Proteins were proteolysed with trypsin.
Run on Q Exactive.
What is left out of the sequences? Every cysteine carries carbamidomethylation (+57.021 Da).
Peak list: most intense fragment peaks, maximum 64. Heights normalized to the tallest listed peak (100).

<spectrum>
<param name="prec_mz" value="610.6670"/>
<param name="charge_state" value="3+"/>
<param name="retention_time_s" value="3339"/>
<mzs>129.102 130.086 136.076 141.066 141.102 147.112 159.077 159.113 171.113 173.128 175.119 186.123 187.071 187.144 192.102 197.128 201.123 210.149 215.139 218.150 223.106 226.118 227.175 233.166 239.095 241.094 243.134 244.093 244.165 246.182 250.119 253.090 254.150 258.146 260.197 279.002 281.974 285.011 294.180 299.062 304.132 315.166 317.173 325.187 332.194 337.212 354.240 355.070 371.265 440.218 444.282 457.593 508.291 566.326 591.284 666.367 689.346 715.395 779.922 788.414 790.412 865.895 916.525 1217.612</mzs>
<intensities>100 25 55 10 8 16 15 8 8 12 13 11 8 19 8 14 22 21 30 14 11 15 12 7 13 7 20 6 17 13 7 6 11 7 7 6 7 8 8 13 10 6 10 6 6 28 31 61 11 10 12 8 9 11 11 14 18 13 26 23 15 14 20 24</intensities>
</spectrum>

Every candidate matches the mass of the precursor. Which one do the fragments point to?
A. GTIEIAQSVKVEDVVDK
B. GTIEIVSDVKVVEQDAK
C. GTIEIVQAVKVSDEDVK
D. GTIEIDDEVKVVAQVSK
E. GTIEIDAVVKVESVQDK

B fits best. Looking at matched b and y ions, we get 4 for A, 8 for B, 5 for C, 4 for D and 4 for E.

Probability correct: 0.99
Fragment annotation: 129.102 = y(1)-H2O, 130.086 = y(1)-NH3, 141.066 = b(2)-H2O, 147.112 = y(1), 159.077 = b(2), 201.123 = y(2)-NH3, 218.150 = y(2), 244.165 = a(3), 254.150 = b(3)-H2O, 315.166 = y(3)-H2O, 508.291 = y(9)^2, 689.346 = y(6), 715.395 = y(13)^2, 779.922 = y(14)^2, 788.414 = y(7)